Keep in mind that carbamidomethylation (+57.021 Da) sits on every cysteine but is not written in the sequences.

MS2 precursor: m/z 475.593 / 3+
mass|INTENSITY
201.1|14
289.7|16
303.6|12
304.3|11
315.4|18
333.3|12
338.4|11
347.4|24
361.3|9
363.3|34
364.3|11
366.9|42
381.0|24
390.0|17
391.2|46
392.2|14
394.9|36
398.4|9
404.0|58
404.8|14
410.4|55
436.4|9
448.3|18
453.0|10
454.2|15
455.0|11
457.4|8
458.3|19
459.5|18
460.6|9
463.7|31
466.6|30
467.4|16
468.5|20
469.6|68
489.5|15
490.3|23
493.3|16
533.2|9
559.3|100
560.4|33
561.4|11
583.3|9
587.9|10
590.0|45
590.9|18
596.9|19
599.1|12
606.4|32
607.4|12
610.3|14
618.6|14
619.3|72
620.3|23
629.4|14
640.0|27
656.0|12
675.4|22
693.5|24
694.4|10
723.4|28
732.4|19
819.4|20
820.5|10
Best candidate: LHEILSLEDVEK, firm, 99%
Molecular formula: C63H105N15O22 | Theoretical neutral mass: 1423.7559 Da | Source protein: Charged multivesicular body protein 6 (A0A8W8MJJ7) | Taxon: Magallana gigas | Order taken from the database: L1-H2, E3-I4, D9-E11
Fragment ions: 347.4 is b6++, 366.9 is y6++, 394.9 is b7-H2O++, 404.0 is b7++, 410.4 is y7++, 466.6 is y8++, 468.5 is b8++, 469.6 is precursor-H2O+++, 490.3 is y4, 493.3 is b4, 587.9 is y10++, 606.4 is b5, 607.4 is b5 isotope, 619.3 is y5, 620.3 is y5 isotope, 640.0 is b11++, 675.4 is b6-H2O, 693.5 is b6, 694.4 is b6 isotope, 732.4 is y6, 819.4 is y7, 820.5 is y7 isotope

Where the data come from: Source organism: Magallana gigas. Sample details: material: gill mitochondria; extract: phosphoprotein-enriched mitochondrial proteins. Peptides were generated by digestion with trypsin. Fragments were measured at unit resolution, so match them within 0.5 m/z.